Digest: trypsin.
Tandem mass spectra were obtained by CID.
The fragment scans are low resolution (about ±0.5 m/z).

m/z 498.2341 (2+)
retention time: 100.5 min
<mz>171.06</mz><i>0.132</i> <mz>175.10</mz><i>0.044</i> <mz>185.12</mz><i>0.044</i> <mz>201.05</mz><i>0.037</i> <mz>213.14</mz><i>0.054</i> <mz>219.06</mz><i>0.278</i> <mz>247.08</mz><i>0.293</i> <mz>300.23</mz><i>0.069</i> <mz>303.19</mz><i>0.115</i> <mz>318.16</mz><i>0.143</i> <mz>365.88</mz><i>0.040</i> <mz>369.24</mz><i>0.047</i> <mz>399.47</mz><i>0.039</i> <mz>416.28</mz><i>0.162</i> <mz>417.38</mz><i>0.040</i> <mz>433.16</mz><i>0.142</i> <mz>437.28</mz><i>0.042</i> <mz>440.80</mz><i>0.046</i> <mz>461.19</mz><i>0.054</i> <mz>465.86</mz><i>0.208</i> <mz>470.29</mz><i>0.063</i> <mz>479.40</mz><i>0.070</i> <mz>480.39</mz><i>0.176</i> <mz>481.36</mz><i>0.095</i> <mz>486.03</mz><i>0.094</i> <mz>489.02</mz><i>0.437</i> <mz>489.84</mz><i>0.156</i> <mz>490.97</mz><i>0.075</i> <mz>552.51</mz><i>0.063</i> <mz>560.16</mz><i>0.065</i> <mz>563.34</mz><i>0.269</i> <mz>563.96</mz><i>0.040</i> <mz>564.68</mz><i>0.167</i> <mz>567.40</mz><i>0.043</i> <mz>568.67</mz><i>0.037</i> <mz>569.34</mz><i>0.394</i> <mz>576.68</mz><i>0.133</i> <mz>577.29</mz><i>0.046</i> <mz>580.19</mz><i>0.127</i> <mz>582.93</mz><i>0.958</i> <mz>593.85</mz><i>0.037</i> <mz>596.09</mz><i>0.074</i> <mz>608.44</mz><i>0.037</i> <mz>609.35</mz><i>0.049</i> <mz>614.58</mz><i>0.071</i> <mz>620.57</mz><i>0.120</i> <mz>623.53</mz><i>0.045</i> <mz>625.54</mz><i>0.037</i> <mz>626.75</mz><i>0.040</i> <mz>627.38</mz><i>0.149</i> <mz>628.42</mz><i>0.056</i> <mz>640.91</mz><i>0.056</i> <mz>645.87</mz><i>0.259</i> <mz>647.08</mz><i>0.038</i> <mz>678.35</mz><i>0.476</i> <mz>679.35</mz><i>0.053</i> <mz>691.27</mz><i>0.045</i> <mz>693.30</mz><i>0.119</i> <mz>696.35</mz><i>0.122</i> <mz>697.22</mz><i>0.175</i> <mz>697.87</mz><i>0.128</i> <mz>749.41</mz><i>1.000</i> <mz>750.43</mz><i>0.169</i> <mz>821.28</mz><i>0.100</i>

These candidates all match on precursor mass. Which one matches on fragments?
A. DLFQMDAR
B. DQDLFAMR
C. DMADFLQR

Candidate C. Compare the matched b and y ions: 6 for A, 3 for B and 13 for C.

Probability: 99%
Fragment assignments: 175.10 = y1, 219.06 = a2, 247.08 = b2, 300.23 = b3-H2O, 303.19 = y2, 318.16 = b3, 416.28 = y3, 417.38 = y3 13C, 433.16 = b4, 440.80 = y7^2+, 489.02 = precursor-H2O^2+, 563.34 = y4, 580.19 = b5, 678.35 = y5, 679.35 = y5 13C, 693.30 = b6, 749.41 = y6, 750.43 = y6 13C, 821.28 = b7